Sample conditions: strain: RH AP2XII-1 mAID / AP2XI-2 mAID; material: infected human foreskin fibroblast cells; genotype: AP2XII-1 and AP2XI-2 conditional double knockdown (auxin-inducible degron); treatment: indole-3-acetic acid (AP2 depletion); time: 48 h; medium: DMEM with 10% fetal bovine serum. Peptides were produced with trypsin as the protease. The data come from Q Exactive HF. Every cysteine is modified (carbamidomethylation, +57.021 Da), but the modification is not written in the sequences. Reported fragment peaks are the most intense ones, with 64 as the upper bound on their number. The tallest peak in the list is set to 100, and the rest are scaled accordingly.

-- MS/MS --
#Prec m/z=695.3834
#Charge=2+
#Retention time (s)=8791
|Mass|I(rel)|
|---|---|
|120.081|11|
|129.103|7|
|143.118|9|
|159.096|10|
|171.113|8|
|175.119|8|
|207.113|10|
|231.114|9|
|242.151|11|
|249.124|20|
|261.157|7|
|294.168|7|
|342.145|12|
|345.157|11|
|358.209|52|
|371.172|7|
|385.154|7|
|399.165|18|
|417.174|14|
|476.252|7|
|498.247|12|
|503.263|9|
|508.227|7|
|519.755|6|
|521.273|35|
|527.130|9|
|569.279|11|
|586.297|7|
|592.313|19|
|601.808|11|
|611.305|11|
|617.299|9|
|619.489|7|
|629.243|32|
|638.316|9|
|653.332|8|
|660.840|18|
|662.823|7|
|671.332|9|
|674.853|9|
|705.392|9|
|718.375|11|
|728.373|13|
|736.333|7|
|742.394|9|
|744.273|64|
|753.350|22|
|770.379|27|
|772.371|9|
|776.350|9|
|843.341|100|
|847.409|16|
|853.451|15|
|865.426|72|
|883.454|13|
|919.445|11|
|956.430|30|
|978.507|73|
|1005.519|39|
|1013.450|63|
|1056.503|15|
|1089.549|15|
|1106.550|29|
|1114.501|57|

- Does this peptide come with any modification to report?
  None.

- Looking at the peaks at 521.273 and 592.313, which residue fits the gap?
  The peaks are 71.040 apart, matching alanine (A) with residue mass 71.037.

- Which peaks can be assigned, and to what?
  y2+ 261.157, y3+ 358.209, y4+ 521.273, y5+ 592.313, y6+ 705.392, y7+ 865.426, y8+ 978.507, b2+ 171.113, y1-H2O+ 129.103, y4-H2O+ 503.263, y9-NH3+ 1089.549, y10-NH3++ 601.808, a2+ 143.118, internal CLAY 508.227

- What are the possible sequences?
  AVLQLCLAYPNK (confidence 99%)

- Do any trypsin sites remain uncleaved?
  Missed sites: 0.

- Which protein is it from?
  Coatomer subunit gamma (BN1205_020600, B6KDL6, Toxoplasma gondii), residues 437 to 448.